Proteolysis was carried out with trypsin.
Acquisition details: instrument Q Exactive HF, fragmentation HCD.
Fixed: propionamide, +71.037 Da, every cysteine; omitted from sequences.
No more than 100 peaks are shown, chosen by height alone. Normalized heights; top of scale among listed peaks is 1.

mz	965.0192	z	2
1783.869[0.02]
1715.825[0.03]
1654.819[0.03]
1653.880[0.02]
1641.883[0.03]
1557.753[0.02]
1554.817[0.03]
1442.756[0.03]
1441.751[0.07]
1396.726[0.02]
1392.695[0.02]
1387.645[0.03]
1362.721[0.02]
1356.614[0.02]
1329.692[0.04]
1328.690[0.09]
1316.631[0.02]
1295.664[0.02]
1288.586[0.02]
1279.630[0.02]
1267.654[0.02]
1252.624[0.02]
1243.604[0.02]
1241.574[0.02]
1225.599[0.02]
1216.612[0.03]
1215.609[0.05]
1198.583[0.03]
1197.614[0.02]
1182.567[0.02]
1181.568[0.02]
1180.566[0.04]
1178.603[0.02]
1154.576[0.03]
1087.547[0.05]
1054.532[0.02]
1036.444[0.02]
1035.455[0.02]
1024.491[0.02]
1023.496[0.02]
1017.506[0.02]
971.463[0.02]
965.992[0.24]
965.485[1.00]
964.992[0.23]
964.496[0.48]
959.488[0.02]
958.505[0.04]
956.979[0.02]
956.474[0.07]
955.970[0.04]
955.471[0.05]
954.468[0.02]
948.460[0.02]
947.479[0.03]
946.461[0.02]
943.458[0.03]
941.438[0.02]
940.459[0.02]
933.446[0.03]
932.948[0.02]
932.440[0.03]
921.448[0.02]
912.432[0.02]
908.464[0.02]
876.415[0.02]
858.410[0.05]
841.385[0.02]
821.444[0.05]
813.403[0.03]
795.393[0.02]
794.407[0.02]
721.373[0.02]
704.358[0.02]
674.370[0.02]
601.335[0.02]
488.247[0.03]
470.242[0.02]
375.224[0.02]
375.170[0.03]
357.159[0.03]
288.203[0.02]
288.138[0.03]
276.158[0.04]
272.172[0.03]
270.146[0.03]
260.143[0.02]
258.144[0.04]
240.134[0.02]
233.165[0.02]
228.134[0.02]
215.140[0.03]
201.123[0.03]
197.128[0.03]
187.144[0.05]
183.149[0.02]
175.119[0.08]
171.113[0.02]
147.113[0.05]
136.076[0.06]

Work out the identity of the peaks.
[(1328.690, "y(11)"), (1441.751, "y(12)"), (1215.609, "y(10)"), (147.113, "y(1)"), (1087.547, "y(9)"), (821.444, "y(7)"), (1329.692, "y(11) isotope"), (958.505, "y(8)"), (258.144, "y(2)-H2O"), (276.158, "y(2)"), (1641.883, "y(14)"), (288.138, "b(2)"), (1442.756, "y(12) isotope"), (375.170, "b(3)"), (488.247, "b(4)"), (357.159, "b(3)-H2O"), (1216.612, "y(10) isotope"), (1198.583, "y(10)-NH3"), (1554.817, "b(13)"), (601.335, "b(5)"), (260.143, "a(2)"), (470.242, "b(4)-H2O"), (1197.614, "y(10)-H2O"), (1653.880, "b(14)"), (674.370, "y(6)"), (1295.664, "b(11)-NH3"), (908.464, "y(15)++"), (375.224, "y(3)"), (721.373, "b(12)++")]

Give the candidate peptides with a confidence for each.
LCSLLLQEHFGEIVEK
Assignment confidence: 99%

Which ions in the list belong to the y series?
y1, y2, y3, y6, y7, y8, y9, y10, y11, y12, y14 and y15.

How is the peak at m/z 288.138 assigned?
Peak m/z 288.138 -> b(2): the first 2 residues (LC), charge 1+.

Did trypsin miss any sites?
No missed sites.

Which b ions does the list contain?
b2, b3, b4, b5, b12, b13 and b14.